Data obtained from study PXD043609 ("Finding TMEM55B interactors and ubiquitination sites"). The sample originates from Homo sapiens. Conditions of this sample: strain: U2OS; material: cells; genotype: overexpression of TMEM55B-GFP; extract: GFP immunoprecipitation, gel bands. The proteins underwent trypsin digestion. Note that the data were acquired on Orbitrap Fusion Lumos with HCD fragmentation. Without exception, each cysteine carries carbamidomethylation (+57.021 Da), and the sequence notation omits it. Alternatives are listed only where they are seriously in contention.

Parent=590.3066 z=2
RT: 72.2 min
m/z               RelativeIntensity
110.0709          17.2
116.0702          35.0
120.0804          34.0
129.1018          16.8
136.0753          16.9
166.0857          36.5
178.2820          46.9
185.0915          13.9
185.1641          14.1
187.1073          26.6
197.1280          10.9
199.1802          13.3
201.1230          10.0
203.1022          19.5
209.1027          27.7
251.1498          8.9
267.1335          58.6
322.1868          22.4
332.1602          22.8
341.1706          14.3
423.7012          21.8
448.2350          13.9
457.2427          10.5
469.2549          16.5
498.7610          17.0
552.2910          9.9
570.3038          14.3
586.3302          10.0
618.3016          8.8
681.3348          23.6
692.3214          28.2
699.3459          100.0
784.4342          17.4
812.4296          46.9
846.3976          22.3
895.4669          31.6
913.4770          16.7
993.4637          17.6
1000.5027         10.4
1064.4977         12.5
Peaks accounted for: 166.0857: y1, 267.1335: y2, 209.1027: b2, 322.1868: b3, 469.2549: b4, 570.3038: b5, 699.3459: b6, 812.4296: b7, 913.4770: b8, 457.2427: b8(2+), 552.2910: b5-18, 681.3348: b6-18, 341.1706: b6-18(2+), 895.4669: b8-18, 448.2350: b8-18(2+), 498.7610: b9-18(2+), 784.4342: a7, 185.0915: internal-TT-18, 203.1022: internal-TT, 110.0709: immonium H, 120.0804: immonium F
Top hit: HAIFTEITTF, probability 99%
Chemical formula: C56H82N12O16; Intensity explained: 61%; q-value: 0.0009; From protein: E3 ubiquitin-protein ligase RNF213 (RNF213, Q63HN8); Residues: 3312-3321; Taxon: Homo sapiens; Peptide ends: one end was not made by the enzyme